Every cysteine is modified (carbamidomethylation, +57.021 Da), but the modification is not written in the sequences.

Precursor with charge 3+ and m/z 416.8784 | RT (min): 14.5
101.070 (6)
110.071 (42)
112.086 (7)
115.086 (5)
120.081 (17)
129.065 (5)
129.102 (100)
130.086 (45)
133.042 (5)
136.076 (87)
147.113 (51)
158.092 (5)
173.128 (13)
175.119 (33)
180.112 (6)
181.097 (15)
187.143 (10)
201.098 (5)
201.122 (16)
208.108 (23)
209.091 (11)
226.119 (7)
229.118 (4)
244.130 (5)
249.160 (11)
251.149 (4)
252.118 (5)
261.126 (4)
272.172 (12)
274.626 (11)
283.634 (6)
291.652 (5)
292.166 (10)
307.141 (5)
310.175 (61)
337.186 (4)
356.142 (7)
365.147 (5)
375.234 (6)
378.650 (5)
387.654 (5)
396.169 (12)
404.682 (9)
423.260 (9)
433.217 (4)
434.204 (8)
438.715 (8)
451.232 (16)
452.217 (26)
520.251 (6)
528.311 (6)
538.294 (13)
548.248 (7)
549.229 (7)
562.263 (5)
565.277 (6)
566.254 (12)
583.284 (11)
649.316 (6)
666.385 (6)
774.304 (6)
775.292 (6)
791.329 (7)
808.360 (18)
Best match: QPKDNQDIYK (prob. 99%)
Modifications: none
Matched intensity: 61%
Cleavages seen: 5 of 9
Peak annotations: a(1) at 101.07; y(1)-H2O at 129.10; y(1)-NH3 at 130.09; Y immonium at 136.08; y(1) at 147.11; internal-DI-CO at 201.12; b(2)-H2O at 208.11; b(2)-NH3 at 209.09; b(2) at 226.12; internal-DI at 229.12; internal-KD at 244.13; b(5)-NH3²⁺ at 283.63; y(2)-H2O at 292.17; y(2) at 310.18; b(3)-NH3 at 337.19; b(7)-H2O²⁺ at 404.68; y(3) at 423.26; b(4)-H2O at 451.23; b(4)-NH3 at 452.22; b(5)-H2O at 565.28; b(5)-NH3 at 566.25; b(5) at 583.28; y(5)-NH3 at 649.32; b(7)-H2O at 808.36

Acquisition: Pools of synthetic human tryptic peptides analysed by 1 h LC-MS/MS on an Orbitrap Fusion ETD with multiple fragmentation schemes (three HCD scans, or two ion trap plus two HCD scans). Fragmentation: HCD. No biological sample was used; the peptides were synthesised.